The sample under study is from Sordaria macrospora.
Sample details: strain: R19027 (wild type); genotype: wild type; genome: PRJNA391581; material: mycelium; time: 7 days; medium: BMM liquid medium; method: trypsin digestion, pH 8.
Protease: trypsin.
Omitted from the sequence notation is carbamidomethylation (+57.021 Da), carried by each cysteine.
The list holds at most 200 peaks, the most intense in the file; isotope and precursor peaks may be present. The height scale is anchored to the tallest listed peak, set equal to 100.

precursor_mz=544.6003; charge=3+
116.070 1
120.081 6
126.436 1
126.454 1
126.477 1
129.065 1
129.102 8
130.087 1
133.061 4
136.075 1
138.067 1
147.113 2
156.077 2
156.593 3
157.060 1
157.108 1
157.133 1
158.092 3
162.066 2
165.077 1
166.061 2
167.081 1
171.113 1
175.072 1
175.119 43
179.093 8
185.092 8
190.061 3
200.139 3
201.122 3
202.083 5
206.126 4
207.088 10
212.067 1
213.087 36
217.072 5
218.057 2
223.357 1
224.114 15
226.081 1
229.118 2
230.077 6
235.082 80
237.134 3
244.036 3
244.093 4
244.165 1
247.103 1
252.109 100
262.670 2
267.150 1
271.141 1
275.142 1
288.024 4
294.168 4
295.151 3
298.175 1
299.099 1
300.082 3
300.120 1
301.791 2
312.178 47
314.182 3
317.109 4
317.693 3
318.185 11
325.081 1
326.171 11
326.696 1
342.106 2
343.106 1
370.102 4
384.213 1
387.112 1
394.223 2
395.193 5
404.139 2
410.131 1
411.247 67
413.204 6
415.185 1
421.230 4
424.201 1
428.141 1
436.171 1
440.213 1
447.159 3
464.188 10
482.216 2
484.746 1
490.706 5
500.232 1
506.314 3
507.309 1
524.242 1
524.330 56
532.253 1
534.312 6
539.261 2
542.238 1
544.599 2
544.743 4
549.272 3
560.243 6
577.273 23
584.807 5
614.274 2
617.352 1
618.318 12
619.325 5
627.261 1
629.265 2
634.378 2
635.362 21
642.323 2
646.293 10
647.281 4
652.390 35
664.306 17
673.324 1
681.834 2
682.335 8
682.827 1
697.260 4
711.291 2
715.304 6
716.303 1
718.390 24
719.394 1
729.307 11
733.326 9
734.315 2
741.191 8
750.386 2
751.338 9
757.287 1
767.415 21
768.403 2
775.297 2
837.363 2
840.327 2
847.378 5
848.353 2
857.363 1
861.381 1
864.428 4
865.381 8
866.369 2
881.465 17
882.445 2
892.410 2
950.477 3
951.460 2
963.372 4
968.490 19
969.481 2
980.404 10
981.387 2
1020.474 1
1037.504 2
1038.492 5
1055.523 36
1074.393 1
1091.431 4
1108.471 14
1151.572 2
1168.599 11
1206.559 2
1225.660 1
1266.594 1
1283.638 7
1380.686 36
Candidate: NHPDLSSNDQLVHR - 99%
Molecular formula: C67H106N24O24; Error: -1.3 ppm; Explained intensity: 79%; Bond coverage: 12 of 13; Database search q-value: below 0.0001; Taxon: Sordaria macrospora; Precursor neutral mass: 1630.779 Da
Fragment matches:
- 156.59: y2++
- 157.06: int SS-H2O
- 157.11: y1-H2O
- 158.09: y1-NH3
- 175.07: int SS
- 175.12: y1
- 185.09: int PD-CO
- 201.12: int LS
- 202.08: int SN
- 206.13: y3++
- 213.09: int PD
- 224.11: a2
- 229.12: int DL
- 230.08: int ND
- 235.08: b2-NH3
- 237.13: int VH
- 244.09: int DQ
- 252.11: b2
- 262.67: y4++
- 294.17: y2-H2O
- 295.15: y2-NH3
- 299.10: int SND-H2O
- 312.18: y2
- 317.11: int SND
- 318.19: y5-NH3++
- 326.17: int PDL
- 326.70: y5++
- 384.21: y6++
- 394.22: y3-NH3
- 404.14: int SSND
- 411.25: y3
- 413.20: int PDLS
- 447.16: b4-NH3
- 464.19: b4
- 484.75: y8++
- 490.71: b9++
- 500.23: int PDLSS
- 507.31: y4-NH3
- 524.33: y4
- 544.60: parent+++
- 560.24: b5-NH3
- 577.27: b5
- 584.81: y10++
- 614.27: int PDLSSN
- 635.36: y5-NH3
- 642.32: y11++
- 646.29: b6-H2O
- 647.28: b6-NH3
- 652.39: y5
- 664.31: b6
- 681.83: y12-H2O++
- 682.34: y12-NH3++
- 733.33: b7-H2O
- 734.32: b7-NH3
- 750.39: y6-NH3
- 751.34: b7
- 767.42: y6
- 847.38: b8-H2O
- 848.35: b8-NH3
- 864.43: y7-NH3
- 865.38: b8
- 881.47: y7
- 950.48: y8-H2O
- 951.46: y8-NH3
- 963.37: b9-NH3
- 968.49: y8
- 980.40: b9
- 1037.50: y9-H2O
- 1038.49: y9-NH3
- 1055.52: y9
- 1091.43: b10-NH3
- 1108.47: b10
- 1151.57: y10-NH3
- 1168.60: y10
- 1283.64: y11
- 1380.69: y12